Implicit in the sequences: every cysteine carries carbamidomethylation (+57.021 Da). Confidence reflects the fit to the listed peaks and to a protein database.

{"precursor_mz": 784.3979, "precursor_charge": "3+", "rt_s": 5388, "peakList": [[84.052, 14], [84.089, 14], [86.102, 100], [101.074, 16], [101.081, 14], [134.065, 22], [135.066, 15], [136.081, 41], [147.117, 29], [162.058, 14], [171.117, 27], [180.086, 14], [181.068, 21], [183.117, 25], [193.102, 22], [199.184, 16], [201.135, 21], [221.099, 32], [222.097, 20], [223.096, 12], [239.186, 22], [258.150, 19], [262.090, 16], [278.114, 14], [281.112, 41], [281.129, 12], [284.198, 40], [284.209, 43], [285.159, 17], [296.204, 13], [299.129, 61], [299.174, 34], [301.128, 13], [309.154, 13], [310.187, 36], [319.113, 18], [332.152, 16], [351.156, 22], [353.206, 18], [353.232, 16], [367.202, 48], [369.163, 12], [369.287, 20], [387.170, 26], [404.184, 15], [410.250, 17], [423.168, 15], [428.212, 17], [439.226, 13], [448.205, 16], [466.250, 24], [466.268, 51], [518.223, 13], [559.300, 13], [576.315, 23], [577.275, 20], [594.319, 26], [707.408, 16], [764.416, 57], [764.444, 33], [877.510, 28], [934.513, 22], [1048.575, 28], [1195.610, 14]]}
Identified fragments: 147.117 (y1) | 284.198 (IGI internal) | 285.159 (NGI internal) | 299.174 (GIQ internal) | 310.187 (y2) | 367.202 (y3) | 466.268 (y4) | 594.319 (y5) | 707.408 (y6) | 764.444 (y7) | 877.510 (y8) | 934.513 (y9) | 1048.575 (y10) | 1195.610 (y11)
Putative peptide: VGIVNSQTNNGAM(ox)NGIGIQVGYK isolated at M+1
Chance of being right: 45%
Runners-up: IGLISSQTNNGAM(ox)NGIGVQIGYK, 20%; IGIISSQTNNGAM(ox)NGIGVQIGYK, 20%

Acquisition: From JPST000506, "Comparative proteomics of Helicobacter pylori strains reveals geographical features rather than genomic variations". Conditions of this sample: organism: Helicobacter pylori. The proteins underwent trypsin digestion.